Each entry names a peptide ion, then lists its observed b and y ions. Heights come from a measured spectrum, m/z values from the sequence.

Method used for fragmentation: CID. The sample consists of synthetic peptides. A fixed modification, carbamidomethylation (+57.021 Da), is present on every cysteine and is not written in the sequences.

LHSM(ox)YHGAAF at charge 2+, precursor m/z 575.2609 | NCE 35
<peaks>
492.721,100 <b9++>
899.372,56 <y8>
457.203,47 <b8++>
251.150,33 <b2>
518.719,24 <y9++>
502.241,11 <y5>
785.340,11 <b6>
237.123,8 <y2>
421.684,7 <b7++>
913.398,6 <b8>
812.340,5 <y7>
485.218,4 <b4>
338.182,3 <b3>
365.182,3 <y4>
393.174,3 <b6++>
665.304,3 <y6>
984.436,3 <b9>
166.086,2 <y1>
648.281,2 <b5>
842.361,2 <b7>
</peaks>

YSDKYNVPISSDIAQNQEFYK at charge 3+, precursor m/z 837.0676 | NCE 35
<peaks>
870.399,100 <b7>
820.402,99 <y14++>
1027.484,91 <y8>
1182.045,40 <b20++>
956.447,38 <y7>
828.389,36 <y6>
1100.513,31 <b19++>
741.859,23 <b13++>
685.317,20 <b12++>
777.378,19 <b14++>
586.287,17 <y4>
962.458,17 <b17++>
457.245,15 <y3>
715.333,15 <y12++>
714.346,13 <y5>
1080.536,13 <b9>
310.176,10 <y2>
898.429,10 <b16++>
1140.568,10 <y9>
514.246,6 <y8++>
771.331,6 <b6>
1173.566,6 <y20++>
1369.627,6 <b12>
570.788,5 <y9++>
1255.595,5 <y10>
478.727,4 <y7++>
926.957,4 <y16++>
1167.568,4 <b10>
1429.659,4 <y12>
484.230,3 <b8++>
584.288,3 <b10++>
657.288,3 <b5>
771.875,3 <y13++>
1342.627,3 <y11>
1482.711,3 <b13>
1553.748,3 <b14>
494.225,2 <b4>
628.301,2 <y10++>
671.817,2 <y11++>
869.936,2 <y15++>
1254.600,2 <b11>
540.772,1 <b9++>
627.804,1 <b11++>
967.452,1 <b8>
1008.489,1 <y17++>
1072.537,1 <y18++>
</peaks>

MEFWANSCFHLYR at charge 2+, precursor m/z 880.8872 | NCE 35
<peaks>
750.846,100 <y11++>
1167.536,68 <y9>
1096.499,62 <y8>
982.456,37 <y7>
677.311,34 <y10++>
588.325,32 <y4>
895.424,24 <y6>
735.394,22 <y5>
451.266,19 <y3>
1310.508,18 <b10>
408.159,17 <b3>
1423.592,17 <b11>
338.182,16 <y2>
1353.616,15 <y10>
665.275,13 <b5>
815.367,13 <y12++>
1586.656,9 <b12>
594.238,8 <b4>
866.350,8 <b7>
584.272,7 <y9++>
779.318,6 <b6>
1500.684,5 <y11>
261.090,4 <b2>
548.753,4 <y8++>
1173.449,4 <b9>
1026.381,2 <b8>
655.758,1 <b10++>
</peaks>

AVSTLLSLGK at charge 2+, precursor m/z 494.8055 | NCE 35
<peaks>
818.498,100 <y8>
517.334,36 <y5>
404.250,27 <y4>
171.113,17 <b2>
585.361,17 <b6>
472.277,16 <b5>
630.419,12 <y6>
731.466,11 <y7>
409.753,10 <y8++>
317.218,5 <y3>
204.134,4 <y2>
258.145,4 <b3>
672.393,3 <b7>
785.477,3 <b8>
359.193,2 <b4>
842.498,2 <b9>
</peaks>

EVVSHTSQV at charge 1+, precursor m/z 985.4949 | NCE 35
<peaks>
868.416,100 <b8>
653.325,75 <b6>
658.315,59 <y6>
757.384,43 <y7>
740.357,42 <b7>
571.283,36 <y5>
552.278,29 <b5>
856.452,7 <y8>
434.225,2 <y4>
</peaks>

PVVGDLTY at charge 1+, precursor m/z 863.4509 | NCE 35
<peaks>
682.377,100 <b7>
468.245,69 <b5>
581.329,54 <b6>
667.330,36 <y6>
296.197,9 <b3>
353.218,8 <b4>
568.261,4 <y5>
283.129,2 <y2>
766.398,2 <y7>
396.213,1 <y3>
</peaks>

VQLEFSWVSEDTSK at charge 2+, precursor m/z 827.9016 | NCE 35
<peaks>
951.442,100 <y8>
1427.669,90 <y12>
1185.542,88 <y10>
666.294,84 <y6>
765.362,78 <y7>
1038.474,75 <y9>
989.509,45 <b8>
1314.585,43 <y11>
714.338,37 <y12++>
890.441,31 <b7>
704.361,27 <b6>
778.367,22 <y13++>
617.329,18 <b5>
450.219,14 <y4>
341.218,12 <b3>
470.261,12 <b4>
579.262,12 <y5>
1205.584,12 <b10>
593.275,8 <y10++>
657.796,8 <y11++>
1076.541,6 <b9>
335.193,4 <y3>
1320.611,4 <b11>
1421.658,4 <b12>
1508.690,4 <b13>
</peaks>

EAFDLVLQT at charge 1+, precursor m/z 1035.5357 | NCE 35
<peaks>
916.477,100 <b8>
788.419,70 <b7>
675.335,56 <b6>
576.266,9 <b5>
463.182,3 <b4>
688.388,3 <y6>
835.456,3 <y7>
573.361,2 <y5>
361.208,1 <y3>
460.277,1 <y4>
</peaks>

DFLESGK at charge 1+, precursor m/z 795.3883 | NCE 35
<peaks>
680.361,100 <y6>
291.166,50 <y3>
533.293,27 <y5>
420.209,26 <y4>
376.187,14 <b3>
505.229,14 <b4>
263.103,13 <b2>
592.261,11 <b5>
649.283,10 <b6>
</peaks>

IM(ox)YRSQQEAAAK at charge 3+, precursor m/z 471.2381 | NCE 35
<peaks>
649.812,100 <y11++>
576.294,70 <y10++>
180.616,21 <y4++>
617.325,14 <y6>
261.127,9 <b2>
494.762,8 <y9++>
489.267,6 <y5>
360.224,5 <y4>
398.195,4 <b6++>
526.745,4 <b8++>
562.264,3 <b9++>
597.782,3 <b10++>
290.649,2 <b4++>
462.224,2 <b7++>
218.150,1 <y2>
289.187,1 <y3>
795.382,1 <b6>
</peaks>

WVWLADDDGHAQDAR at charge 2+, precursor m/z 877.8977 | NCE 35
<peaks>
735.324,100 <y13++>
1170.477,65 <y11>
1099.440,47 <y10>
1509.639,36 <b13>
869.386,30 <y8>
984.413,29 <y9>
754.359,28 <y7>
1283.561,25 <y12>
585.318,20 <b4>
560.279,17 <y5>
472.234,15 <b3>
1195.517,14 <b10>
1469.640,13 <y13>
1266.554,10 <b11>
656.355,9 <b5>
697.338,9 <y6>
489.242,8 <y4>
642.284,7 <y12++>
755.323,7 <b13++>
771.382,7 <b6>
1001.436,7 <b8>
1394.612,6 <b12>
246.156,5 <y2>
784.858,5 <y14++>
1580.676,5 <b14>
286.155,4 <b2>
361.183,4 <y3>
550.224,2 <y10++>
633.781,2 <b11++>
790.842,2 <b14++>
886.409,1 <b7>
1058.458,1 <b9>
</peaks>

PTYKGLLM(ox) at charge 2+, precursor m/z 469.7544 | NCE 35
<peaks>
740.401,100 <y6>
773.456,70 <b7>
841.449,44 <y7>
166.053,32 <y1>
199.108,26 <b2>
279.137,25 <y2>
660.372,24 <b6>
577.338,13 <y5>
387.231,12 <b7++>
449.243,12 <y4>
490.266,10 <b4>
362.171,4 <b3>
547.287,3 <b5>
392.221,2 <y3>
421.228,2 <y7++>
</peaks>

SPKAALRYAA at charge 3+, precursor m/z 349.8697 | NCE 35
<peaks>
479.777,100 <b9++>
480.257,47 <y4>
444.259,12 <b8++>
362.727,10 <b7++>
324.155,4 <y3>
455.261,4 <b5>
284.676,3 <b6++>
297.174,2 <y5++>
593.341,2 <y5>
161.092,1 <y2>
</peaks>